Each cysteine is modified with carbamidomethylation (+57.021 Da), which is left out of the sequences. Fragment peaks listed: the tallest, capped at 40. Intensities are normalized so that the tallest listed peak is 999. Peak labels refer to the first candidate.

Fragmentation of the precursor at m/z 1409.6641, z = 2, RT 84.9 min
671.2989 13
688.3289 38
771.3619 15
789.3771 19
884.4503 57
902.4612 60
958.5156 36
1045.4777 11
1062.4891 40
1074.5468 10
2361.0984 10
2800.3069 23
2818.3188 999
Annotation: 958.5156 -> y9, 2361.0984 -> y21, 688.3289 -> b6, 789.3771 -> b7, 902.4612 -> b8, 1062.4891 -> b9, 671.2989 -> b6-NH3, 771.3619 -> b7-H2O, 884.4503 -> b8-H2O, 2818.3188 -> precursor
Peptide call: TNLEMVTICPDCPTLDPLNSTEGLK
Confidence in the match: strong
Modified residues: only the fixed ones
Formula: C118H196N30O43S3
Mass error: -3.5 ppm

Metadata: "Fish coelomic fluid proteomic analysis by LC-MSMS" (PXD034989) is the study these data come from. The peptides come from proteins digested with trypsin. Data were collected on timsTOF Pro.